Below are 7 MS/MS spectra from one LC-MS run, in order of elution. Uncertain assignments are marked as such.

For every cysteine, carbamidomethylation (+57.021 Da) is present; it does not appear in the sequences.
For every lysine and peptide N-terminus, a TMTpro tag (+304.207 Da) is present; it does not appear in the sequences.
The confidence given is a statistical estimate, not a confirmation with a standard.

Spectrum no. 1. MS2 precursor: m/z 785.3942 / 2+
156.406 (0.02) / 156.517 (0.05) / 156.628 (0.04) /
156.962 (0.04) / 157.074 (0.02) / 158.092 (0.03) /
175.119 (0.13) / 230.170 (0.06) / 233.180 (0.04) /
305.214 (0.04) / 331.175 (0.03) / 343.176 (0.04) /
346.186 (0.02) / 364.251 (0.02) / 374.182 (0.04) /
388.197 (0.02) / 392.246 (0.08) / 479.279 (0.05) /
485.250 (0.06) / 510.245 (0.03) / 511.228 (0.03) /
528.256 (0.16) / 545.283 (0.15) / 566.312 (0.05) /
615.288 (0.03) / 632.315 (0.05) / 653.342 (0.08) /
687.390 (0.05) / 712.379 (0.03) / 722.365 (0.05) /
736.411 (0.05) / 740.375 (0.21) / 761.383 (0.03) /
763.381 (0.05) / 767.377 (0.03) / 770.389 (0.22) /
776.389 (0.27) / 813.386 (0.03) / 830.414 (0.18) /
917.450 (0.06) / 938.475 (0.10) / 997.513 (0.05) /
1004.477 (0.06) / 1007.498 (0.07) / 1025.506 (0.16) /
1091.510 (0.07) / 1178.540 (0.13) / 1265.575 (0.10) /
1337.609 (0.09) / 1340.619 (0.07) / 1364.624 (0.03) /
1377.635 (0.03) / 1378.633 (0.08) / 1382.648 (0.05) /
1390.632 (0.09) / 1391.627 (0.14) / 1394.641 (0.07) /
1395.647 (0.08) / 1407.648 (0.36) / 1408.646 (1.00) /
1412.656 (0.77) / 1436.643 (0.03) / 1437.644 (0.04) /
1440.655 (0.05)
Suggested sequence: SSSSSPTSPGS(-18.01)FR [highly likely]
Precursor error: -1.1 ppm
Cleavages seen: 8 of 12
Organism: Homo sapiens
Precursor neutral mass: 1568.774 Da
Order taken from the database: P6-T7, P9-F12
Fragment annotation:
- 776.389: precursor-H2O^2+
- 740.375: b5
- 830.414: y8
- 1025.506: b8
- 528.256: y5-NH3
- 545.283: y5
- 1178.540: y12
- 175.119: y1
- 938.475: b7
- 392.246: b1
- 653.342: b4
- 1091.510: y11
- 1007.498: b8-H2O
- 917.450: y9
- 1004.477: y10
- 632.315: y6
- 997.513: a8
- 722.365: b5-H2O
- 479.279: b2
- 566.312: b3
- 374.182: y3-NH3
- 305.214: cleaved tag
- 813.386: y8-NH3
- 712.379: a5
- 615.288: y6-NH3
- 158.092: y1-NH3
- 364.251: a1

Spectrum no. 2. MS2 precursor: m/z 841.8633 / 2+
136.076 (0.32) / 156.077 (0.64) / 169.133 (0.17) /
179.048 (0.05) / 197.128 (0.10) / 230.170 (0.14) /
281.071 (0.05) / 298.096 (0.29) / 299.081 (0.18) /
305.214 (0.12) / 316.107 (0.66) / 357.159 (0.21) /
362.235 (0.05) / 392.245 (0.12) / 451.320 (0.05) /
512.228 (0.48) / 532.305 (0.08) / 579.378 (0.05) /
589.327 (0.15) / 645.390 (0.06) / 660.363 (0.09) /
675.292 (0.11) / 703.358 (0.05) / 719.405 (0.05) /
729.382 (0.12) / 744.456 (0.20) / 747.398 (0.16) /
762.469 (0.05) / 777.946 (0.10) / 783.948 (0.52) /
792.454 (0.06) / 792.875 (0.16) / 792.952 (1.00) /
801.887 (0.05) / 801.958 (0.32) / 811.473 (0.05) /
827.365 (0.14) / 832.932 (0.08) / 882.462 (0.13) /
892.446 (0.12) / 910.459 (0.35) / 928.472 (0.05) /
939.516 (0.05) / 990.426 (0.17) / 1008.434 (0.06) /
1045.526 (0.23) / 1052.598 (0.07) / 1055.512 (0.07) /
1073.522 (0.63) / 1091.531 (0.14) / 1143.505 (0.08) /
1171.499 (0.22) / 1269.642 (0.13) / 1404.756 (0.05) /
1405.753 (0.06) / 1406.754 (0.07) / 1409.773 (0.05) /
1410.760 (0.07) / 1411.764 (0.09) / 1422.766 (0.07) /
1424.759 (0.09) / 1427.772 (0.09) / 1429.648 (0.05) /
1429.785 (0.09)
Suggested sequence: SQS(+79.97)ASYYPVCH [almost certain]
Precursor error: -0.7 ppm
Cleavages seen: 5 of 10
Organism: Homo sapiens
Precursor neutral mass: 1681.712 Da
Order taken from the database: Q2-Y6, P8-V9
Fragment annotation:
- 316.107: y2
- 156.077: y1
- 1073.522: b7-H3PO4
- 512.228: y4
- 910.459: b6-H3PO4
- 136.076: immonium Y
- 298.096: y2-H2O
- 1171.499: b7
- 357.159: int. PVC
- 169.133: int. PV-CO
- 990.426: b6-H2O
- 792.875: precursor-H3PO4^2+
- 747.398: b5-H3PO4
- 589.327: b3-H3PO4
- 827.365: b5-H2O
- 1269.642: b9-H3PO4
- 305.214: cleaved tag
- 392.245: b1
- 675.292: y5
- 197.128: int. PV
- 660.363: b4-H3PO4
- 1143.505: a7
- 1008.434: b6

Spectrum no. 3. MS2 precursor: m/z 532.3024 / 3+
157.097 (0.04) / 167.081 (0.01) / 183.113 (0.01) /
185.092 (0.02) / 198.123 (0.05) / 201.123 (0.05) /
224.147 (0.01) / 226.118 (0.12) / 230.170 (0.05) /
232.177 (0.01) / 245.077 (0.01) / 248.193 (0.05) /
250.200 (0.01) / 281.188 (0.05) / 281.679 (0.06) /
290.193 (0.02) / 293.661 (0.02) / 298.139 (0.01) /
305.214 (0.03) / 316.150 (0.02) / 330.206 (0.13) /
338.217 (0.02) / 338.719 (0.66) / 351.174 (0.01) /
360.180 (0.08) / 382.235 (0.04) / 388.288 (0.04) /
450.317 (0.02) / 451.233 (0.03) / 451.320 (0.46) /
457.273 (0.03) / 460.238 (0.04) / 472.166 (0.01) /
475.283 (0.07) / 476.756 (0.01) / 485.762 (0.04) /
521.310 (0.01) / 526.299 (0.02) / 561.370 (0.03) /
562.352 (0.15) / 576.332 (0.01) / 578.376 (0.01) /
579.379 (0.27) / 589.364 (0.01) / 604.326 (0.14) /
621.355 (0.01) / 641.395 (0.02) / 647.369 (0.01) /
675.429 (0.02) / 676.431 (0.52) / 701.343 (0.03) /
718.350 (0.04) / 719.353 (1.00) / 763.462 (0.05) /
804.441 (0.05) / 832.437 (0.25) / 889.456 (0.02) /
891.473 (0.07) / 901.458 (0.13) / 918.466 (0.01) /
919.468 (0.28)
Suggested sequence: S(-18.01)TEDLSPQK [about even] / ST(-18.01)EDLSPQK [less likely]
Organism: Homo sapiens
Precursor neutral mass: 1593.885 Da
Fragment annotation under the best match:
- 719.353: b4
- 338.719: y3^2+
- 676.431: y3
- 451.320: y1
- 919.468: b6
- 579.379: y2
- 832.437: b5
- 562.352: y2-NH3
- 604.326: b3
- 901.458: b6-H2O
- 330.206: y3-NH3^2+
- 226.118: int. PQ
- 891.473: a6
- 475.283: b2
- 281.679: y2-NH3^2+
- 198.123: int. PQ-CO
- 763.462: y4
- 804.441: a5
- 201.123: int. LS
- 382.235: y4^2+
- 157.097: int. SP-CO
- 561.370: y2-H2O
- 305.214: cleaved tag
- 701.343: b4-H2O
- 457.273: b2-H2O
- 526.299: precursor-H2O^3+
- 290.193: y2^2+
- 185.092: int. SP
- 316.150: int. DLS
- 576.332: a3
- 167.081: int. SP-H2O
- 298.139: int. DLS-H2O
- 245.077: int. ED
- 183.113: int. LS-H2O

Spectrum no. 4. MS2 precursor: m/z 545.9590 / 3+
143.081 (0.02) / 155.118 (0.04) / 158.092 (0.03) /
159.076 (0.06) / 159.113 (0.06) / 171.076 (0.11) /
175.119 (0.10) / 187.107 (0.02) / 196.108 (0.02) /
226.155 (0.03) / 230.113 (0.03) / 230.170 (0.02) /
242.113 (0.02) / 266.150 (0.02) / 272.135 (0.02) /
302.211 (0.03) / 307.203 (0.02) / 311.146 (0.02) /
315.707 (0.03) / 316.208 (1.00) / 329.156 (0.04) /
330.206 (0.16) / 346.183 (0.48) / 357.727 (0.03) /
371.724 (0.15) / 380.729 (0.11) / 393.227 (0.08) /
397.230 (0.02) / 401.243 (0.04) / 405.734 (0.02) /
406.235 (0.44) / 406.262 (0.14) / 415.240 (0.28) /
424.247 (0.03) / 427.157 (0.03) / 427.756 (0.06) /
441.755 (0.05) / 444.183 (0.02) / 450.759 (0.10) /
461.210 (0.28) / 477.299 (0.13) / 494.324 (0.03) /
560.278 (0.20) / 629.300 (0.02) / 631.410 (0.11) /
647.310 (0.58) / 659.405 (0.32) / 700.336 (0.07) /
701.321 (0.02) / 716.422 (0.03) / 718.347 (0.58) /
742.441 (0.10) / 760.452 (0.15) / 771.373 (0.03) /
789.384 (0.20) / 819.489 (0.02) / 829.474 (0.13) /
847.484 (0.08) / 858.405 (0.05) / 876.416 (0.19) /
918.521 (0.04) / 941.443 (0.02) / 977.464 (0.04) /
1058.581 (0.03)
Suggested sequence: TAS(-18.01)LTSAASVDGNR [highly likely]
Precursor error: +0.2 ppm
Cleavages seen: 11 of 13
Organism: Homo sapiens
Precursor neutral mass: 1634.855 Da
Order taken from the database: S3-L4, G12-N13
Fragment annotation:
- 718.347: y7
- 647.310: y6
- 346.183: y3
- 659.405: b4
- 461.210: y4
- 560.278: y5
- 789.384: y8
- 876.416: y9
- 760.452: b5
- 406.262: b1
- 829.474: b6-H2O
- 477.299: b2
- 631.410: a4
- 742.441: b5-H2O
- 175.119: y1
- 847.484: b6
- 700.336: y7-H2O
- 159.113: int. SV-CO
- 159.076: int. SA
- 858.405: y9-H2O
- 329.156: y3-NH3
- 918.521: b7
- 977.464: y10
- 158.092: y1-NH3
- 771.373: y8-H2O
- 230.113: int. SAA
- 1058.581: b9-H2O
- 629.300: y6-H2O
- 444.183: y4-NH3
- 272.135: y2-NH3
- 187.107: int. SV
- 701.321: y7-NH3
- 143.081: int. AA
- 819.489: a6

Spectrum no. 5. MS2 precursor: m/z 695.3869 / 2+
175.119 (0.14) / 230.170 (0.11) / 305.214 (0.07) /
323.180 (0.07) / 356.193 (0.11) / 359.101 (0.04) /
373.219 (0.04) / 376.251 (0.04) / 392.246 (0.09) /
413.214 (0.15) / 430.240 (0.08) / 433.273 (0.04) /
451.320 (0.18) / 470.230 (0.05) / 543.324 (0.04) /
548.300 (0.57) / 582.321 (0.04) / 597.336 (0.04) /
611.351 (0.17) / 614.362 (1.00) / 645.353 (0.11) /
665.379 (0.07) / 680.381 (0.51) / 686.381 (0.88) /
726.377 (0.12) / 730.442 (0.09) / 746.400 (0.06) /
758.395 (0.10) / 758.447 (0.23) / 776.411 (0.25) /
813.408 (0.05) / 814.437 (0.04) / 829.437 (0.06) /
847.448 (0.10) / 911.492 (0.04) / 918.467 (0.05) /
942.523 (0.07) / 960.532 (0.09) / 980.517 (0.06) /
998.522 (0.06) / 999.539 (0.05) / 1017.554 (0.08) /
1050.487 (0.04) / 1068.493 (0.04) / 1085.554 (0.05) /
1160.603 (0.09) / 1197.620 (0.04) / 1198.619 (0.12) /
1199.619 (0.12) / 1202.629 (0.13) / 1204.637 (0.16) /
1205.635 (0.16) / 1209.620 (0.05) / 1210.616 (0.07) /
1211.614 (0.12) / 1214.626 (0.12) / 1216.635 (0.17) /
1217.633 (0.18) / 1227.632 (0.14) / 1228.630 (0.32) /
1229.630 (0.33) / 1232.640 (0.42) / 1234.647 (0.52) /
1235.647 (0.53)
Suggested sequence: SSS(-18.01)LDALGPTR [more likely than not] / SS(-18.01)SLDALGPTR [less likely]
Organism: Homo sapiens
Precursor neutral mass: 1388.759 Da
Fragment annotation under the best match:
- 614.362: y6
- 686.381: precursor-H2O^2+
- 548.300: b3
- 776.411: b5
- 413.214: y4-NH3
- 175.119: y1
- 356.193: y3-NH3
- 847.448: b6
- 758.395: b5-H2O
- 392.246: b1
- 960.532: b7
- 430.240: y4
- 1017.554: b8
- 305.214: cleaved tag
- 942.523: b7-H2O
- 998.522: y10
- 980.517: y10-H2O
- 829.437: b6-H2O
- 999.539: b8-H2O
- 373.219: y3
- 911.492: y9
- 597.336: y6-NH3
- 543.324: y5

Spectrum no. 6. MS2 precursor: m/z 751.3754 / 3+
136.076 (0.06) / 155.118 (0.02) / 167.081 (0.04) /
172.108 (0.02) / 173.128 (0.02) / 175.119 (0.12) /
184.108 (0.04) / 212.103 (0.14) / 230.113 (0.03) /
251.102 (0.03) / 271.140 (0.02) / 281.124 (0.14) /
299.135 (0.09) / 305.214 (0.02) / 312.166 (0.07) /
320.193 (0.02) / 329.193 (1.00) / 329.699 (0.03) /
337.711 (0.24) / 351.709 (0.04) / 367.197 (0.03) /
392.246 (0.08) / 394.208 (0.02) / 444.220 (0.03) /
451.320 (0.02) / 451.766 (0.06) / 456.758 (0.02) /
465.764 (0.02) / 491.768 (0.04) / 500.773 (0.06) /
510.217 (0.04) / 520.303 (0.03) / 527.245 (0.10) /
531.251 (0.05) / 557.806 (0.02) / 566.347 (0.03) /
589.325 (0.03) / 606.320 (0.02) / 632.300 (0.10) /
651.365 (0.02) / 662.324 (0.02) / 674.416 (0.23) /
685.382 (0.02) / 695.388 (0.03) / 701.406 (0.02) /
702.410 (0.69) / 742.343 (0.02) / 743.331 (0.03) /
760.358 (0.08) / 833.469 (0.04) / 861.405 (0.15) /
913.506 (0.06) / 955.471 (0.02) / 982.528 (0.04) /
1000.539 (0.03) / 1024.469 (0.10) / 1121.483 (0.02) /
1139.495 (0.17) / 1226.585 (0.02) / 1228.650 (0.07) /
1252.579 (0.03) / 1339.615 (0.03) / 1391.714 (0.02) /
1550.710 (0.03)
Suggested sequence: SQS(-18.01)LPNSLDYTQTSDPGR [highly likely]
Precursor error: +0.1 ppm
Cleavages seen: 15 of 17
Organism: Homo sapiens
Precursor neutral mass: 2251.104 Da
Order taken from the database: P5-N6, P16-G17
Fragment annotation:
- 329.193: y3
- 702.410: b4
- 674.416: a4
- 1139.495: y10
- 861.405: y8
- 212.103: int. PN
- 281.124: int. PNS-H2O
- 175.119: y1
- 1024.469: y9
- 632.300: y6
- 527.245: int. PNSLD
- 299.135: int. PNS
- 760.358: y7
- 392.246: b1
- 1228.650: b9
- 312.166: y3-NH3
- 136.076: immonium Y
- 913.506: b6
- 531.251: y5
- 982.528: b7-H2O
- 184.108: int. PN-CO
- 1550.710: y14
- 743.331: y7-NH3
- 1252.579: y11
- 1000.539: b7
- 1339.615: y12
- 444.220: y4
- 589.325: b3
- 520.303: b2
- 230.113: int. TQ
- 685.382: b4-NH3
- 394.208: int. S(-18.01)LPN
- 1121.483: y10-H2O
- 305.214: cleaved tag
- 1391.714: b10
- 742.343: y7-H2O

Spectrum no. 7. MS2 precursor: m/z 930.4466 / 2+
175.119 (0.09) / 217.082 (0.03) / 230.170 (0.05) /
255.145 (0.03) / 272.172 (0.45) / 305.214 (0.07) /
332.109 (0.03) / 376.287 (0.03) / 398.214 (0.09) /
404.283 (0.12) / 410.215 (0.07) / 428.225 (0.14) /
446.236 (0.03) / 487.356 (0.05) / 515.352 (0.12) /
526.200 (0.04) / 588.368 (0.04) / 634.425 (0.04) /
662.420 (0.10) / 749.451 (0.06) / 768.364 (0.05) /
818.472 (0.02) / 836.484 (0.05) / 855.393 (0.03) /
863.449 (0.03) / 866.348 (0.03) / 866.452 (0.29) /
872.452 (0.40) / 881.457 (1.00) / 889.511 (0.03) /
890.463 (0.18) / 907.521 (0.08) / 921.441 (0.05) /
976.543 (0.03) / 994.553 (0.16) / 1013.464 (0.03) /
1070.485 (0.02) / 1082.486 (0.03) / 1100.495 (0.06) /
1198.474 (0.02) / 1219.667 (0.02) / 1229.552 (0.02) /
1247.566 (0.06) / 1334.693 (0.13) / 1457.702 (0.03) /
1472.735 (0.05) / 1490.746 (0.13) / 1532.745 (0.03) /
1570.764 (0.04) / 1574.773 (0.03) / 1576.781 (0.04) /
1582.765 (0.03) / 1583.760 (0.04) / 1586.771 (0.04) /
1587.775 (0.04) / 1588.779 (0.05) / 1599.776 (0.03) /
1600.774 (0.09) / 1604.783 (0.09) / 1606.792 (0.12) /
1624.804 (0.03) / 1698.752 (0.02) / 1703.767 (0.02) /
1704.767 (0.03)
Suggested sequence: PLFSSASPQDSS(+79.97)PR [highly likely]
Precursor error: -0.0 ppm
Cleavages seen: 10 of 13
Organism: Homo sapiens
Precursor neutral mass: 1858.879 Da
Order taken from the database: P1-L2, P8-Q9, S11-S12
Fragment annotation:
- 881.457: precursor-H3PO4^2+
- 272.172: y2
- 994.553: b7
- 428.225: y4-H3PO4
- 1490.746: b12-H3PO4
- 1334.693: b10
- 515.352: b2
- 662.420: b3
- 175.119: y1
- 907.521: b6
- 305.214: cleaved tag
- 1100.495: y11-H3PO4
- 749.451: b4
- 1247.566: y12-H3PO4
- 487.356: a2
- 921.441: precursor-H2O^2+
- 768.364: y7-H3PO4
- 836.484: b5
- 526.200: y4
- 634.425: a3
- 866.348: y7
- 255.145: y2-NH3
- 889.511: b6-H2O
- 855.393: y8-H3PO4
- 976.543: b7-H2O
- 1013.464: y10-H3PO4
- 1198.474: y11
- 1219.667: b9
- 818.472: b5-H2O

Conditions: The sample comes from Homo sapiens. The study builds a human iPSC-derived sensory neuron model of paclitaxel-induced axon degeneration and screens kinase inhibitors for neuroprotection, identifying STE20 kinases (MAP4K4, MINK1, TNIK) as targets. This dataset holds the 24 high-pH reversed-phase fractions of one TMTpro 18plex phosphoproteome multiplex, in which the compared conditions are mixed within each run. Digested with trypsin. MS instrument: Orbitrap Ascend | fragmentation: HCD.